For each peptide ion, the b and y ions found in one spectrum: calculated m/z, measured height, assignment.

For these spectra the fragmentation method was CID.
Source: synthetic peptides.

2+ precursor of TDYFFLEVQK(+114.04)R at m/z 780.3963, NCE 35
380.145 [26] [b3]
417.257 [32] [y2]
443.759 [2] [y6(2+)]
517.293 [8] [y7(2+)]
527.214 [22] [b4]
545.315 [84] [y3]
590.827 [9] [y8(2+)]
644.384 [97] [y4]
672.359 [33] [y9(2+)]
674.282 [27] [b5]
729.872 [3] [y10(2+)]
773.426 [64] [y5]
787.366 [8] [b6]
886.510 [100] [y6]
916.409 [24] [b7]
1015.477 [25] [b8]
1033.579 [86] [y7]
1143.536 [6] [b9]
1180.647 [20] [y8]
1343.711 [2] [y9]
1385.674 [9] [b10]

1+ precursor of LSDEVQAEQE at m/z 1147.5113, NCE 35
445.193 [12] [b4]
476.199 [3] [y4]
544.261 [12] [b5]
604.257 [31] [y5]
672.320 [50] [b6]
703.326 [12] [y6]
743.357 [72] [b7]
872.400 [100] [b8]
947.395 [19] [y8]
1000.458 [22] [b9]
1034.427 [6] [y9]

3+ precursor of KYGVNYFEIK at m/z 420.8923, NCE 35
130.602 [3] [y2(2+)]
147.113 [6] [y1]
195.123 [2] [y3(2+)]
224.631 [1] [b4(2+)]
260.197 [17] [y2]
268.658 [25] [y4(2+)]
281.653 [19] [b5(2+)]
292.166 [6] [b2]
349.187 [64] [b3]
350.189 [39] [y5(2+)]
363.184 [43] [b6(2+)]
389.239 [82] [y3]
407.211 [27] [y6(2+)]
436.719 [8] [b7(2+)]
448.255 [34] [b4]
456.745 [1] [y7(2+)]
485.256 [3] [y8(2+)]
501.240 [8] [b8(2+)]
536.308 [100] [y4]
557.782 [7] [b9(2+)]
562.298 [46] [b5]
566.787 [3] [y9(2+)]
699.371 [34] [y5]
725.362 [15] [b6]
813.414 [1] [y6]

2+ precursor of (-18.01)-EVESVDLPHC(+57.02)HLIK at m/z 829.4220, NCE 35
260.197 [1] [y2]
340.150 [7] [b3]
373.281 [2] [y3]
427.182 [8] [b4]
452.745 [5] [y7(2+)]
509.287 [19] [y8(2+)]
510.340 [3] [y4]
526.251 [10] [b5]
566.800 [6] [y9(2+)]
616.334 [2] [y10(2+)]
641.278 [21] [b6]
643.285 [19] [b11(2+)]
659.850 [14] [y11(2+)]
670.370 [9] [y5]
699.827 [21] [b12(2+)]
724.372 [4] [y12(2+)]
754.362 [4] [b7]
756.369 [16] [b13(2+)]
773.906 [2] [y13(2+)]
807.429 [8] [y6]
904.482 [100] [y7]
988.473 [5] [b9]
1017.566 [30] [y8]
1132.593 [28] [y9]
1148.504 [4] [b10]
1231.662 [2] [y10]
1285.563 [5] [b11]
1318.694 [1] [y11]
1398.647 [7] [b12]
1511.731 [6] [b13]

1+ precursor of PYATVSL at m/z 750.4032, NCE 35
261.123 [16] [b2]
318.202 [4] [y3]
332.160 [49] [b3]
419.250 [7] [y4]
433.208 [37] [b4]
490.287 [9] [y5]
532.277 [100] [b5]
619.309 [46] [b6]
653.350 [2] [y6]

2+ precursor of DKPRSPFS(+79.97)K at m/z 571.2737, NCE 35
244.129 [5] [b2]
314.111 [2] [y2]
341.182 [2] [b3]
401.186 [6] [y6(2+)]
414.722 [2] [b7(2+)]
449.713 [6] [y7(2+)]
461.180 [1] [y3]
497.283 [5] [b4]
498.221 [4] [b8(2+)]
513.760 [100] [y8(2+)]
558.232 [3] [y4]
584.315 [2] [b5]
645.264 [4] [y5]
801.365 [8] [y6]
828.436 [3] [b7]
898.418 [15] [y7]
995.435 [2] [b8]

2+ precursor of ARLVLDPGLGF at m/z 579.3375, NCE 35
166.086 [3] [y1]
223.108 [25] [y2]
228.146 [2] [b2]
336.192 [3] [y3]
341.230 [3] [b3]
383.235 [3] [b7(2+)]
393.213 [2] [y4]
411.745 [5] [b8(2+)]
440.298 [13] [b4]
468.287 [47] [b9(2+)]
490.266 [100] [y5]
496.798 [52] [b10(2+)]
543.819 [23] [y10(2+)]
553.382 [90] [b5]
605.293 [35] [y6]
668.409 [92] [b6]
718.377 [8] [y7]
765.462 [3] [b7]
817.445 [1] [y8]
822.483 [15] [b8]
930.529 [4] [y9]
935.567 [82] [b9]
992.589 [20] [b10]

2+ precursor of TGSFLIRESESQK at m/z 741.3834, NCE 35
246.108 [3] [b3]
275.171 [3] [y2]
362.203 [35] [y3]
393.177 [3] [b4]
432.215 [1] [y7(2+)]
488.757 [14] [y8(2+)]
491.246 [5] [y4]
496.264 [1] [b9(2+)]
506.261 [12] [b5]
545.299 [5] [y9(2+)]
560.785 [5] [b10(2+)]
578.278 [20] [y5]
604.301 [5] [b11(2+)]
618.833 [12] [y10(2+)]
619.345 [11] [b6]
662.349 [27] [y11(2+)]
668.331 [4] [b12(2+)]
690.859 [9] [y12(2+)]
707.321 [13] [y6]
775.446 [16] [b7]
863.422 [33] [y7]
904.489 [34] [b8]
976.506 [31] [y8]
991.521 [19] [b9]
1089.590 [20] [y9]
1120.563 [100] [b10]
1207.595 [26] [b11]
1236.658 [3] [y10]
1323.690 [1] [y11]
1335.654 [49] [b12]

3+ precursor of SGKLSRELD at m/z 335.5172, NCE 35
134.045 [25] [y1]
145.061 [7] [b2]
237.140 [1] [b5(2+)]
247.129 [2] [y2]
273.156 [1] [b3]
310.156 [3] [y5(2+)]
315.190 [9] [b6(2+)]
379.711 [18] [b7(2+)]
386.240 [5] [b4]
430.745 [55] [y7(2+)]
436.253 [100] [b8(2+)]
459.256 [68] [y8(2+)]
532.273 [2] [y4]

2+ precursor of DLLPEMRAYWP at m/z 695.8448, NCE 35
229.118 [3] [b2]
302.150 [8] [y2]
342.202 [5] [b3]
439.255 [1] [b4]
476.721 [2] [y7(2+)]
525.247 [24] [y8(2+)]
545.273 [4] [b9(2+)]
568.298 [3] [b5]
581.789 [16] [y9(2+)]
638.313 [100] [b10(2+)]
823.392 [3] [y6]
855.439 [4] [b7]
926.476 [3] [b8]
952.435 [5] [y7]
1049.487 [16] [y8]
1089.540 [22] [b9]
1162.571 [2] [y9]
1275.619 [28] [b10]

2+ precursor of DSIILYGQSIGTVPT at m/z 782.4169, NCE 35
316.150 [16] [b3]
417.234 [4] [y4]
429.234 [21] [b4]
474.256 [11] [y5]
542.318 [20] [b5]
587.340 [11] [y6]
674.372 [32] [y7]
705.382 [99] [b6]
762.403 [17] [b7]
802.430 [4] [y8]
859.452 [92] [y9]
890.462 [19] [b8]
977.494 [11] [b9]
1022.515 [44] [y10]
1090.578 [12] [b10]
1135.599 [31] [y11]
1147.599 [9] [b11]
1248.647 [24] [b12]
1347.715 [100] [b13]